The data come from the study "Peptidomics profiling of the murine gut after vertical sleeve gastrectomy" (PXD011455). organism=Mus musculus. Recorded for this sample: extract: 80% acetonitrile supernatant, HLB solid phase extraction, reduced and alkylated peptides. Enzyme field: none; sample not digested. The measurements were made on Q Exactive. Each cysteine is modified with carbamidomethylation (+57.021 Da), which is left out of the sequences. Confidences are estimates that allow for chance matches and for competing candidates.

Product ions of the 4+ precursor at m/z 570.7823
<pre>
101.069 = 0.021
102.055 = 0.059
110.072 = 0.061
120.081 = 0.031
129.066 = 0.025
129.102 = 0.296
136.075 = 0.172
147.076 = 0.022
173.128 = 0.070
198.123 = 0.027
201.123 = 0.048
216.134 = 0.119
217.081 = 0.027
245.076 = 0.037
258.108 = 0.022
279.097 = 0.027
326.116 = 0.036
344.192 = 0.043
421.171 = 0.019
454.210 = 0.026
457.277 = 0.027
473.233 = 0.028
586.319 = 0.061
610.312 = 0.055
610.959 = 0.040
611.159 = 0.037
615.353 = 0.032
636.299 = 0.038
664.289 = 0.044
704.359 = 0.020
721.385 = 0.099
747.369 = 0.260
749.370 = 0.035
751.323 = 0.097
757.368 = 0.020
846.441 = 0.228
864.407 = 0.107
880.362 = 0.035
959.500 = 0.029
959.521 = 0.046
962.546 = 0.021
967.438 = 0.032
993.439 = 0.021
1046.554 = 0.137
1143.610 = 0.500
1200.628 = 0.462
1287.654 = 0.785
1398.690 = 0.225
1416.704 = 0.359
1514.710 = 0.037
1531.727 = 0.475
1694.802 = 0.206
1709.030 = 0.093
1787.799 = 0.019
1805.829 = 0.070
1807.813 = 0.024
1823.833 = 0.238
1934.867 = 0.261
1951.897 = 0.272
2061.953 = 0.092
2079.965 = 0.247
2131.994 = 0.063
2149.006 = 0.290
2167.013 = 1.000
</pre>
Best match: ISKQEYDESGPSIVHRKCF (prob. 0.99)
Mods: only the fixed ones
Monoisotopic mass: 2279.1005 Da
Mass error: -0.2 ppm
Matched intensity: 83%
Bond coverage: 17 of 18
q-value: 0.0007
Stretches of unproven order: C18-F19
Identified fragments: y18 at 2167.01 | y11 at 1287.65 | y9 at 1143.61 | y13 at 1531.73 | y10 at 1200.63 | y12 at 1416.70 | y18-18 at 2149.01 | y16 at 1951.90 | y16-17 at 1934.87 | y5 at 747.37 | y15 at 1823.83 | y6 at 846.44 | y12-18 at 1398.69 | y14 at 1694.80 | imm(Y) at 136.08 | y8 at 1046.55 | int. SK at 216.13 | b7 at 864.41 | a2 at 173.13 | y15-18 at 1805.83 | imm(H) at 110.07 | b5 at 586.32 | imm(E) at 102.06 | y4 at 610.31 | b2 at 201.12 | y7 at 959.52 | int. SKQ at 344.19 | y13-17 at 1514.71 | int. DE at 245.08 | y2 at 326.12 | y16-18^2+ at 967.44 | imm(F) at 120.08 | int. SKQE at 473.23 | b4 at 457.28 | int. ES at 217.08 | int. SK-18 at 198.12 | int. YD at 279.10 | y3 at 454.21 | int. QE at 258.11 | b8 at 993.44 | y13-18^2+ at 757.37 | int. QEY at 421.17